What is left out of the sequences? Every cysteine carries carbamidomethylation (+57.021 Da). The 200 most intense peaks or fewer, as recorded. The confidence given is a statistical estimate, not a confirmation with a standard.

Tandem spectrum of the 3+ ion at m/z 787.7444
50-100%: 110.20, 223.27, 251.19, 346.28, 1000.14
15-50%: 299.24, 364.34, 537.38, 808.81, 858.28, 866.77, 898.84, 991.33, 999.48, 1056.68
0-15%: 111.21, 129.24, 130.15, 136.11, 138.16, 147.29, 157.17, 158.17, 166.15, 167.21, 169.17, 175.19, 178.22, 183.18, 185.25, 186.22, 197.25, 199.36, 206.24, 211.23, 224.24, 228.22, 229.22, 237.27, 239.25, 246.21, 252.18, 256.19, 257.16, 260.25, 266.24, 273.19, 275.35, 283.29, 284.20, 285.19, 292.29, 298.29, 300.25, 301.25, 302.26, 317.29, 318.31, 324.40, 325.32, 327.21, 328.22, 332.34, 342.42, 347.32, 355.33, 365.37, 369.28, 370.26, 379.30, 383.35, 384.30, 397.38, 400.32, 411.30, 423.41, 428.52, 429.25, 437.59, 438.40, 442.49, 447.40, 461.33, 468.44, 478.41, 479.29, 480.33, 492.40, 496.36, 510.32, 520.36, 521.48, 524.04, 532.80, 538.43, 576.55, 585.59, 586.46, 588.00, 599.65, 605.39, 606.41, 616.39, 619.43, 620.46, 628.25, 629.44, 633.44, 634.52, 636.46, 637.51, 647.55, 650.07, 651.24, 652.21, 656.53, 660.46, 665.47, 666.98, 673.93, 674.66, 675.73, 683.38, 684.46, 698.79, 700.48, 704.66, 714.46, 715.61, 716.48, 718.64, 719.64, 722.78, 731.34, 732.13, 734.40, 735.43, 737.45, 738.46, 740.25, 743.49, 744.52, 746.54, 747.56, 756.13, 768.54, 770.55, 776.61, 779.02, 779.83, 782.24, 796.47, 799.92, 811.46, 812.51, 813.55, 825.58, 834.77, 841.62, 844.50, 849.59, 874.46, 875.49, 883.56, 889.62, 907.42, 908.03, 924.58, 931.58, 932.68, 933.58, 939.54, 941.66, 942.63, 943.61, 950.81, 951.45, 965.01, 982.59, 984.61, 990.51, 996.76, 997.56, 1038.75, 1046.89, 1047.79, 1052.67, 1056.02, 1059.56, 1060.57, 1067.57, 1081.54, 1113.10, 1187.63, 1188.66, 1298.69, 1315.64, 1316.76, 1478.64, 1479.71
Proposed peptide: HLLPSVVHYQQQGHTVGYAAR - 99%
Modified residues: none
Molecular formula: C106H161N33O29
Precursor mass error: -1.0 ppm
Share of listed intensity explained: 46%
Cleavages seen: 18 of 20
Observed mass: 2360.211 Da
Fragment matches:
110.20 → imm H
136.11 → imm Y
157.17 → y1-18
175.19 → y1
223.27 → a2
246.21 → y2
251.19 → b2
299.24 → y3-18
317.29 → y3
346.28 → b3-18
364.34 → b3
365.37 → b3 13C
442.49 → b8^2+
461.33 → b4
480.33 → y4
520.36 → y5-17 or a5
537.38 → y5
538.43 → y5 13C
636.46 → y6
637.51 → y6 13C
647.55 → b6
666.98 → y18^3+
737.45 → y7
738.46 → y7 13C
740.25 → y13^2+
746.54 → b7
747.56 → b7 13C
808.81 → y14^2+
858.28 → y15^2+
874.46 → y8
875.49 → y8 13C
883.56 → b8
931.58 → y9
932.68 → y9 13C
951.45 → y17^2+
999.48 → y18^2+
1056.02 → y19^2+
1059.56 → y10
1060.57 → y10 13C
1187.63 → y11
1188.66 → y11 13C
1315.64 → y12
1316.76 → y12 13C

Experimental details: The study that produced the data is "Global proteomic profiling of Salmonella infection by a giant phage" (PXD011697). Sample from Salmonella phage SPN3US. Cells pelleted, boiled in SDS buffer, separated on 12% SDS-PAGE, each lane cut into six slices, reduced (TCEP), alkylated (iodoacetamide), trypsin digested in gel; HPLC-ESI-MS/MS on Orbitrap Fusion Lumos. The sample: material: cells; medium: M9CA medium with glucose. The protease used was trypsin. Acquired on Orbitrap Fusion Lumos. The fragment scans are low resolution (about ±0.5 m/z).